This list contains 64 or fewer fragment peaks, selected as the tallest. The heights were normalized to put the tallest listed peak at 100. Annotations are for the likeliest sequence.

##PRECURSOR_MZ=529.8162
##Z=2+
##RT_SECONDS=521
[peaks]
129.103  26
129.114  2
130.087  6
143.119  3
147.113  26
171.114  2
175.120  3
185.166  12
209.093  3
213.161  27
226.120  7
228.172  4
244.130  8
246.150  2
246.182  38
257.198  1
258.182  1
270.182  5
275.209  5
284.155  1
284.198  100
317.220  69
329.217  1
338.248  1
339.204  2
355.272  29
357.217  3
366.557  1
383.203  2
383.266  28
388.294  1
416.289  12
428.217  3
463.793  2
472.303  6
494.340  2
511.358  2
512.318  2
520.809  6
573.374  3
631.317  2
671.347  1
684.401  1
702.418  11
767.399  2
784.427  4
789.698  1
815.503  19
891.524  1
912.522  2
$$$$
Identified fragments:
ion	m/z
y1 +K	147.113
y2 +K	275.209
y3 +I	388.294
y5 +NA	573.374
y6 +E	702.418
y7 +I	815.503
y8++ +K	472.303
b2 +DK	244.130
b3 +I	357.217
b7	784.427
b8 +K	912.522
y1-H2O	129.103
y1-NH3	130.087
y2-H2O	257.198
y2-NH3	258.182
y6-H2O	684.401
y8-NH3++	463.793
b2-H2O	226.120
b3-H2O	339.204
b7-NH3	767.399
a3	329.217
parent-H2O++	520.809
internal IENA	428.217
Ranked matches:
1) DKIENAIKK | very high
Modifications: none
Calculated mass: 1057.6132 Da
Precursor error: +4.4 ppm
Intensity explained: 29%
Bonds covered: 7 of 8
Protein: Probable transcriptional regulatory protein DVU_2259 (DVU_2259, P62035)
Residues: 63-71
Protein's organism: Nitratidesulfovibrio vulgaris
Measured neutral mass: 1057.618 Da

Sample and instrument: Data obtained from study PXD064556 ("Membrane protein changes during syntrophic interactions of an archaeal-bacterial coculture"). The study covers Nitratidesulfovibrio vulgaris str. Hildenborough and Methanococcus maripaludis S2. Conditions of this sample: material: whole cells; medium: CCMA medium, anaerobic, 37 °C; time: stationary phase. Enzymatic digestion was performed using trypsin. These are HCD spectra acquired on Orbitrap Exploris 480.